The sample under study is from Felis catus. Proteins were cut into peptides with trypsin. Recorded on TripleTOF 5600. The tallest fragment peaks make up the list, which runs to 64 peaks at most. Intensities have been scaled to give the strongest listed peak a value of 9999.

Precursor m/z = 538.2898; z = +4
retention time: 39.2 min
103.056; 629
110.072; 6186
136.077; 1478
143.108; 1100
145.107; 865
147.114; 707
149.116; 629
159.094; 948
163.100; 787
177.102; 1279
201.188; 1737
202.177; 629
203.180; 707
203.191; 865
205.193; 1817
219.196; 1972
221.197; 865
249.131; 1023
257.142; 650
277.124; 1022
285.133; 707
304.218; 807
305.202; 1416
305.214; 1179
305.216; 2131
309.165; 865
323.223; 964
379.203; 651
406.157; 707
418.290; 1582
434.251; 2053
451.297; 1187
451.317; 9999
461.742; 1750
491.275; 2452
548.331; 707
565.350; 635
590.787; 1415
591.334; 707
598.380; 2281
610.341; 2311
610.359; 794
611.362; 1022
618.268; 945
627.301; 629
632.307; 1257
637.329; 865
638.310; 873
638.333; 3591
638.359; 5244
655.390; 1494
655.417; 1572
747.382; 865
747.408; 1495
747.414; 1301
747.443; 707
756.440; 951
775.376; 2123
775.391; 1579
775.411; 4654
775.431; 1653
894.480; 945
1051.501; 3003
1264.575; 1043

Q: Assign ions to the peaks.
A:
mz,ion
451.317,y1 +K(itraq8)
598.380,y2 +F
655.417,y3 +G
434.251,b1 +(itraq8)-E
491.275,b2 +G
638.333,b3 +F
775.411,b4 +H
461.742,b5^2+ +F
1051.501,b6 +E
590.787,b7^2+ +E
379.203,b4-H2O^2+
632.307,b8-H2O^2+
610.359,a3
747.408,a4
285.133,internal-FH
406.157,internal-FEE
110.072,Imm-H
305.214,intact tag

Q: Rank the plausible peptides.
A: (itraq8)-EGFHFEETLTGFK(itraq8) [99%]

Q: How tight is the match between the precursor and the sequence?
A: Against the calculated m/z of 538.2899, the error is -0.2 ppm.

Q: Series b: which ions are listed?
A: b1, b2, b3, b4, b5, b6 and b7.

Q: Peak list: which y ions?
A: y1, y2 and y3.